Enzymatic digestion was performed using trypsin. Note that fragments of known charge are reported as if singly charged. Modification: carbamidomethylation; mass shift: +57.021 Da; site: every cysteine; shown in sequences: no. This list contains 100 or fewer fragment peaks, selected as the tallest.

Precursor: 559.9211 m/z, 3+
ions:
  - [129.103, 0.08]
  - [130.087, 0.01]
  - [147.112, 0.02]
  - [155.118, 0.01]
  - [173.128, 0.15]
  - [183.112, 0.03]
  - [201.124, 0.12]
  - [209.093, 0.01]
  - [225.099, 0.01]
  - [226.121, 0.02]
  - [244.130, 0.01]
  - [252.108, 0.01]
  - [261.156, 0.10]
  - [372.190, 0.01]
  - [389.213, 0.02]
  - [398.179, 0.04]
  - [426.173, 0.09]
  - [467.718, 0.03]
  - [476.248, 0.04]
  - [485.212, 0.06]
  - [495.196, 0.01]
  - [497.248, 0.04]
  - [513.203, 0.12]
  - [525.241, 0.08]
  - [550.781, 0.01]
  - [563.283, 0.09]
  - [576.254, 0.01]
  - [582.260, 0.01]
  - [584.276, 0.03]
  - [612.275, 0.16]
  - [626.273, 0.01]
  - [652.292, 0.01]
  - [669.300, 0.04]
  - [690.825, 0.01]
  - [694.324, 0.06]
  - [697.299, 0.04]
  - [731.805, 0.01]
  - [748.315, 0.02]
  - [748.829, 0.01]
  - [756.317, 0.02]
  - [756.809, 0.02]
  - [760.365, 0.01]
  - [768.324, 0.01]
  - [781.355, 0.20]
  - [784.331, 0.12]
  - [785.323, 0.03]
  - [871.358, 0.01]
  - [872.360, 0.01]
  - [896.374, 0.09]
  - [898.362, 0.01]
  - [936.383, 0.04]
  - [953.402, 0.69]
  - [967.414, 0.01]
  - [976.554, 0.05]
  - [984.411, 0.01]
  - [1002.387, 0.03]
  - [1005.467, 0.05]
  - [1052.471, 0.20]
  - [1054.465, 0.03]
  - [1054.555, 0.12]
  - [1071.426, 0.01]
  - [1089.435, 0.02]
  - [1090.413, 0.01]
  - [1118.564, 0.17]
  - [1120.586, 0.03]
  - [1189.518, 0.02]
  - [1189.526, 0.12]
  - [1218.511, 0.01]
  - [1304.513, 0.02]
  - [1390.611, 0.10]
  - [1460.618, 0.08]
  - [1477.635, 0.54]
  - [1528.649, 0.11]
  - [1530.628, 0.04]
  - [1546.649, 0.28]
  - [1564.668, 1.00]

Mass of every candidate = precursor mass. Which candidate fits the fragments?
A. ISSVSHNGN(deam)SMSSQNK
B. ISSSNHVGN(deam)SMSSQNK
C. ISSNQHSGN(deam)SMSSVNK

B - ISSSNHVGN(deam)SMSSQNK. Matches (b and y ions) = 13 for A, 16 for B and 6 for C.

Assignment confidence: 0.98
Labelled peaks:
129.10 y1-H2O
130.09 y1-NH3
147.11 y1
173.13 a2
183.11 b2-H2O
201.12 b2
244.13 y2-NH3
252.11 int NH
261.16 y2
372.19 y3-NH3
389.21 y3
426.17 int SSNH
476.25 y4
563.28 y5
652.29 y12²⁺
694.32 y6
781.36 y7
896.37 y8
936.38 y9-NH3
953.40 y9
967.41 b10-NH3
1052.47 y10
1189.53 y11
1390.61 y13
1460.62 y14-NH3
1477.64 y14
1546.65 y15-H2O
1564.67 y15